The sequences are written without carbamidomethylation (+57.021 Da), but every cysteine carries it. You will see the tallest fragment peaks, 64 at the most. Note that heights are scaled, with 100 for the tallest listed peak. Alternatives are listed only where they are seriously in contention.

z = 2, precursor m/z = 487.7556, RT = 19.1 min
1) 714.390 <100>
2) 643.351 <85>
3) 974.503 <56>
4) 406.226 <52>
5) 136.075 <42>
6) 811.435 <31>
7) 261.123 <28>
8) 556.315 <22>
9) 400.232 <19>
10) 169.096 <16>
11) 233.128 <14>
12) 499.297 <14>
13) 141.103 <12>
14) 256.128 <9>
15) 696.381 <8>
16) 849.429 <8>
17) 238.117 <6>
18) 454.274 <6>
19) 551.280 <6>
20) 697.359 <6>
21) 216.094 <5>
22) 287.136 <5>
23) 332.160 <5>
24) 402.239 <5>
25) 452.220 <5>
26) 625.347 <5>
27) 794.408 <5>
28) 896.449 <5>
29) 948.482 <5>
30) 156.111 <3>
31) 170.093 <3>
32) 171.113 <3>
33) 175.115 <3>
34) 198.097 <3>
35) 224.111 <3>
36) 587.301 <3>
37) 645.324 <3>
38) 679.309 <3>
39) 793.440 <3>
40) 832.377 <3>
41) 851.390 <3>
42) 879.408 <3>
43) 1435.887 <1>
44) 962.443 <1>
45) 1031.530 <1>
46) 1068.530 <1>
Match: YPASGPNLR [99%]
Formula: C43H67N13O13
Precursor error: -1.5 ppm
Intensity explained: 83%
From protein: Uncharacterized protein LOC101509479 (LOC101509479, A0A1S2Z0D4)
Residues: 1278-1286
Neutral mass: 973.497 Da
Residues whose order the peaks leave open: N7-R9
Peaks accounted for:
| m/z | ion |
|---|---|
| 136.08 | imm. Y |
| 141.10 | int(PA-CO) |
| 169.10 | int(PA) |
| 233.13 | a2+ |
| 238.12 | int(PAS-H2O) |
| 256.13 | int(PAS) |
| 261.12 | b2+ |
| 332.16 | b3+ |
| 402.24 | y3+ |
| 406.23 | y8++ |
| 499.30 | y4+ |
| 556.32 | y5+ |
| 625.35 | y6-H2O+ |
| 643.35 | y6+ |
| 696.38 | y7-H2O+ |
| 697.36 | y7-NH3+ |
| 714.39 | y7+ |
| 793.44 | y8-H2O+ |
| 794.41 | y8-NH3+ |
| 811.44 | y8+ |
| 974.50 | precursor+ |

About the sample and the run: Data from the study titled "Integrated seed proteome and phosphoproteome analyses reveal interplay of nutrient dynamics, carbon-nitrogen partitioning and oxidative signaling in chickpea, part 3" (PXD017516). Sampled organism(s): Cicer arietinum. Protease used: trypsin. Note that the instrument was TripleTOF 6600.